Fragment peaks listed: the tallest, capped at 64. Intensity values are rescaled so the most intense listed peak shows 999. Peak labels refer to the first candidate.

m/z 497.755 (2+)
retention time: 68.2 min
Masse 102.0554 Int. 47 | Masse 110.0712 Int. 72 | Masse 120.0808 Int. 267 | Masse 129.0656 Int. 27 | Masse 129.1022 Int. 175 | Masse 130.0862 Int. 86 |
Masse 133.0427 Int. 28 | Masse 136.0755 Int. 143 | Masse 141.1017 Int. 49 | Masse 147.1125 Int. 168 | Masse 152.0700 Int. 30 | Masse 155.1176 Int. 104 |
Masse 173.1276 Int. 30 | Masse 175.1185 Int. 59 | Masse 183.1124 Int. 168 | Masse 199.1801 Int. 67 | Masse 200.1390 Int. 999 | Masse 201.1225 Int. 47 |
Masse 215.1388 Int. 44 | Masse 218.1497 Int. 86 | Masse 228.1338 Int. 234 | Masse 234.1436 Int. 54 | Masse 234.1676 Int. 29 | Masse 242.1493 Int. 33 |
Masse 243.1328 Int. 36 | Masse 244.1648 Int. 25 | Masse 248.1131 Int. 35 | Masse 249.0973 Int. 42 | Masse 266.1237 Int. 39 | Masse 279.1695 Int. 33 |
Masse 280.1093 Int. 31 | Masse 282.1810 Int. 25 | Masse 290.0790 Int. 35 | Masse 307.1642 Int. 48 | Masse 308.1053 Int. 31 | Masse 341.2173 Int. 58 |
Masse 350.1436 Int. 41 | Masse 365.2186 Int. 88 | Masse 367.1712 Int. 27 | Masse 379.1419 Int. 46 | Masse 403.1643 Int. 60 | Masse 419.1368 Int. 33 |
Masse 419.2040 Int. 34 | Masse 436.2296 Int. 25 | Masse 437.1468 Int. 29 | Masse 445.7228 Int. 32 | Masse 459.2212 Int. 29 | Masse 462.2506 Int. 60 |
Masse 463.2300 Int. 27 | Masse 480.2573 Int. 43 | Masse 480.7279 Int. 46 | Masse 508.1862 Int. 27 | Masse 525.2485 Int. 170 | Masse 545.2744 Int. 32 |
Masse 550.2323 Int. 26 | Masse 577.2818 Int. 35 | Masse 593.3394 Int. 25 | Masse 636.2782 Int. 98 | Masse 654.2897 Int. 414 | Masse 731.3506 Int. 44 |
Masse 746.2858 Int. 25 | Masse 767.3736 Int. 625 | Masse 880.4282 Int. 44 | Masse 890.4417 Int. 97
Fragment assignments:
- 147.1125: y(1) +K
- 218.1497: y(2) +A
- 365.2186: y(3) +F
- 525.2485: y(4) +C(cam)
- 654.2897: y(5) +E
- 767.3736: y(6) +I
- 228.1338: b(2) +NL
- 341.2173: b(3) +I
- 129.1022: y(1)-H2O
- 130.0862: y(1)-NH3
- 201.1225: y(2)-NH3
- 636.2782: y(5)-H2O
- 200.1390: a(2)
- 215.1388: internal-IE-CO
- 243.1328: internal-IE
- 280.1093: internal-C(cam)F-CO
- 290.0790: internal-EC(cam)
- 308.1053: internal-C(cam)F
- 379.1419: internal-C(cam)FA
- 403.1643: internal-IEC(cam)
- 419.1368: internal-EC(cam)F-H2O
- 437.1468: internal-EC(cam)F
- 508.1862: internal-EC(cam)FA
- 550.2323: internal-IEC(cam)F
- 102.0554: immonium E
- 120.0808: immonium F
- 133.0427: immonium C(cam)
Peptide call: NLIEC(cam)FAK (possible); alternatively NIIEC(cam)FAK (possible)
These differ only by I and L, which have the same mass.

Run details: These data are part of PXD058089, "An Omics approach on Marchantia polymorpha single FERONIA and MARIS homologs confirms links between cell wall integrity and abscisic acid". organism=Marchantia polymorpha. The sample: run type: fraction series; material: thallus with rhizoids; pooled conditions: Tak-1, Tak-2, Mpfer-1, Mpmri-1; extract: strong cation exchange fractionation; fraction: SCX fraction 8. Protein digestion was performed with trypsin. Instrument and fragmentation method: Q Exactive Plus, HCD.